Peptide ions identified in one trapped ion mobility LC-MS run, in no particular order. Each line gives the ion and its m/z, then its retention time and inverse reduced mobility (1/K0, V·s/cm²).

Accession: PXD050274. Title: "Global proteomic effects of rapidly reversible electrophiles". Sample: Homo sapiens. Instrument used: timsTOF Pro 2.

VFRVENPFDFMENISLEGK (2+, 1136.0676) RT 48.1 min; 1/K0 = 1.241
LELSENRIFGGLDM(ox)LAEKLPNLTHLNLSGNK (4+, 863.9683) RT 48.1 min; 1/K0 = 1.079
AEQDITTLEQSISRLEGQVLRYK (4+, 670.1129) RT 47.4 min; 1/K0 = 0.920
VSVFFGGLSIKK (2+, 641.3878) RT 35.5 min; 1/K0 = 1.000
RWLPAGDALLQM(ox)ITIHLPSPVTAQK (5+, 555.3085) RT 44.3 min; 1/K0 = 0.850
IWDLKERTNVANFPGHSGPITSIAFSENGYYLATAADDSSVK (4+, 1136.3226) RT 40.3 min; 1/K0 = 1.031
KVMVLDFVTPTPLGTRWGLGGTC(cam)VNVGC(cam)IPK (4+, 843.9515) RT 44.2 min; 1/K0 = 1.095
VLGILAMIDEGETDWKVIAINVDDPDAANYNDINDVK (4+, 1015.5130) RT 56.4 min; 1/K0 = 1.173
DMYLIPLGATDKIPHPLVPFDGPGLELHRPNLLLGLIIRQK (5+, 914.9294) RT 48.9 min; 1/K0 = 1.167
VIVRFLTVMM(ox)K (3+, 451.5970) RT 35.0 min; 1/K0 = 0.741
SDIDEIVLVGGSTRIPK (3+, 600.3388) RT 35.7 min; 1/K0 = 0.929
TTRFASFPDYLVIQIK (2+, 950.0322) RT 42.2 min; 1/K0 = 1.161
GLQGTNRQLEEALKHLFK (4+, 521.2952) RT 38.3 min; 1/K0 = 0.776
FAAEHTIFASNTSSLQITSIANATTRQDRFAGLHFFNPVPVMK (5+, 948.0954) RT 43.1 min; 1/K0 = 1.118
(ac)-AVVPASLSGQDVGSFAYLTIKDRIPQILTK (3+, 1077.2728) RT 49.7 min; 1/K0 = 1.058
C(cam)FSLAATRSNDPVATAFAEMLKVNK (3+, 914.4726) RT 44.0 min; 1/K0 = 1.165
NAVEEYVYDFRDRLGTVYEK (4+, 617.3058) RT 40.4 min; 1/K0 = 0.851
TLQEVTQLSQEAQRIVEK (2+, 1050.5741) RT 38.3 min; 1/K0 = 1.275
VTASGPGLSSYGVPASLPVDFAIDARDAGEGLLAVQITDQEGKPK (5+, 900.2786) RT 50.0 min; 1/K0 = 1.148
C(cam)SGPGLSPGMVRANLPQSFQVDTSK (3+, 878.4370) RT 35.4 min; 1/K0 = 0.993
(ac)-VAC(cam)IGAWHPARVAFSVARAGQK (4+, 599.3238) RT 36.0 min; 1/K0 = 0.895
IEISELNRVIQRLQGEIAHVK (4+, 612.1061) RT 44.8 min; 1/K0 = 0.855
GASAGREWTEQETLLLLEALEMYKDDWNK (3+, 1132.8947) RT 52.2 min; 1/K0 = 1.267
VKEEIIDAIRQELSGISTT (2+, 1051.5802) RT 45.8 min; 1/K0 = 1.192
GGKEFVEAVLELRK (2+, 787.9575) RT 35.2 min; 1/K0 = 1.094
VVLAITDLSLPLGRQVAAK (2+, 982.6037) RT 42.5 min; 1/K0 = 1.270
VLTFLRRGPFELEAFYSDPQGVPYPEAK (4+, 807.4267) RT 42.6 min; 1/K0 = 1.016
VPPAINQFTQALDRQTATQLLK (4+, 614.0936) RT 41.9 min; 1/K0 = 0.901
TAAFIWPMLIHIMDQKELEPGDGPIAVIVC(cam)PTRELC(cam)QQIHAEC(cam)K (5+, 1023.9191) RT 51.3 min; 1/K0 = 1.173
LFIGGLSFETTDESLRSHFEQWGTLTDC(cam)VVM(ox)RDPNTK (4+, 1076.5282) RT 45.4 min; 1/K0 = 1.190
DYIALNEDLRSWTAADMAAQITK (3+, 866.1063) RT 44.8 min; 1/K0 = 1.096
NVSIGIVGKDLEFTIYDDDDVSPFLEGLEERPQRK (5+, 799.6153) RT 46.2 min; 1/K0 = 0.993
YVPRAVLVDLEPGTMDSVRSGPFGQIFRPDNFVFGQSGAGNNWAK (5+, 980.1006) RT 46.7 min; 1/K0 = 1.143